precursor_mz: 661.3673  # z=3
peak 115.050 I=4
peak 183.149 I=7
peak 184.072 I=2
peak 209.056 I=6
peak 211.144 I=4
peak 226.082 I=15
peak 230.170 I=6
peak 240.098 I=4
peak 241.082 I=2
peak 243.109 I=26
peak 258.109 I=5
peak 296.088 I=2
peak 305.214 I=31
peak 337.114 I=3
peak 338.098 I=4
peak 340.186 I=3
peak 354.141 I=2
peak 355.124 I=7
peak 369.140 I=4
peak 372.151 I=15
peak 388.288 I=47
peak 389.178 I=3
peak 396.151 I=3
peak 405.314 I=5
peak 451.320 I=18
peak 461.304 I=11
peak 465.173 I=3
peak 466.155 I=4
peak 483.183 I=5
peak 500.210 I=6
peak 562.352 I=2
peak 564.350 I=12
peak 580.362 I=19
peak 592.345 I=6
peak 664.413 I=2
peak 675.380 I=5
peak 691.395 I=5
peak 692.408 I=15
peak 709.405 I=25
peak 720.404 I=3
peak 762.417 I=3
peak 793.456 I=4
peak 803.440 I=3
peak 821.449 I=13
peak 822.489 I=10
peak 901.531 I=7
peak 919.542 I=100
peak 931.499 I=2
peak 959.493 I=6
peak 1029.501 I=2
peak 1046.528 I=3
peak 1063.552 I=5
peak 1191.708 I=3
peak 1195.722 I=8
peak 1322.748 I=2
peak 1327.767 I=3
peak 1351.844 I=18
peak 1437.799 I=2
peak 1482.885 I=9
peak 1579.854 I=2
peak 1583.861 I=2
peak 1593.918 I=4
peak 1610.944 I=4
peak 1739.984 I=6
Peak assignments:
451.320	y1
580.362	y2
709.405	y3
822.489	y4
919.542	y5
1351.844	y6
1482.885	y7
1610.944	y8
1739.984	y9
243.109	b2
372.151	b3
500.210	b4
1063.552	b6
562.352	y2-H2O
691.395	y3-H2O
901.531	y5-H2O
1593.918	y8-NH3
226.082	b2-NH3
354.141	b3-H2O
355.124	b3-NH3
483.183	b4-NH3
1046.528	b6-NH3
183.149	internal PL-CO
211.144	internal PL
240.098	internal QE-H2O
258.109	internal QE
340.186	internal PLE
564.350	internal MK[TMTpro]
692.408	internal QMK[TMTpro]
821.449	internal EQMK[TMTpro]
305.214	tag ion
Possible peptides:
- NQEQMK[TMTpro]PLEEK[TMTpro] (near certain)
Elemental formula: C73[13C]14H146N18[15N]4O27S
Calculated mass: 1981.0800 Da
Precursor mass error: +0.1 ppm
Source protein: 26S proteasome regulatory subunit 4 (Psmc1, P62193)
Position in protein: 81-91
Species: Rattus norvegicus
Residues the ladder does not order: N1-Q2

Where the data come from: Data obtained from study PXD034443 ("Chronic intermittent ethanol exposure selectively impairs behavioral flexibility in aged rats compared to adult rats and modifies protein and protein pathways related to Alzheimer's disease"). The biological source of the sample is Rattus norvegicus. The sample: material: hippocampus; time: young adult (8 weeks old at start); tmt mix: ethanol gavage and water gavage rats; fraction: 15. The proteins were cleaved with trypsin. Instrument for these spectra: Q Exactive HF.